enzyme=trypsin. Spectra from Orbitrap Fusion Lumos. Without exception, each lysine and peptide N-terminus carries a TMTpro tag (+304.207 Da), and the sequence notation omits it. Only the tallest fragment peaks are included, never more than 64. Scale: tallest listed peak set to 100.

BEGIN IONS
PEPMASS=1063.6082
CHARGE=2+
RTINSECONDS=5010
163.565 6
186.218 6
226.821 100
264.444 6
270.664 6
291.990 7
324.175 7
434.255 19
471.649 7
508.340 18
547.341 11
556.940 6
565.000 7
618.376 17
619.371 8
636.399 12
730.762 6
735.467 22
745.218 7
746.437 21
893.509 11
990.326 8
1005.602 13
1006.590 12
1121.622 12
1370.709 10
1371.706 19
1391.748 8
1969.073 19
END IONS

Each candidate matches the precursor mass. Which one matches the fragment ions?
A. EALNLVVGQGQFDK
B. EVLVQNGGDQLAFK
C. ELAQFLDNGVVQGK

ELAQFLDNGVVQGK (C). Match counts for b and y ions: 2 for A, 1 for B and 12 for C.

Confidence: near certain
Annotated peaks: {"b(1)": 434.255, "y(2)": 508.340, "b(2)": 547.341, "b(3)": 618.376, "y(3)-NH3": 619.371, "y(3)": 636.399, "y(4)": 735.467, "b(4)": 746.437, "b(5)": 893.509, "y(7)": 1005.602, "b(6)": 1006.590, "b(7)": 1121.622, "b(10)": 1391.748}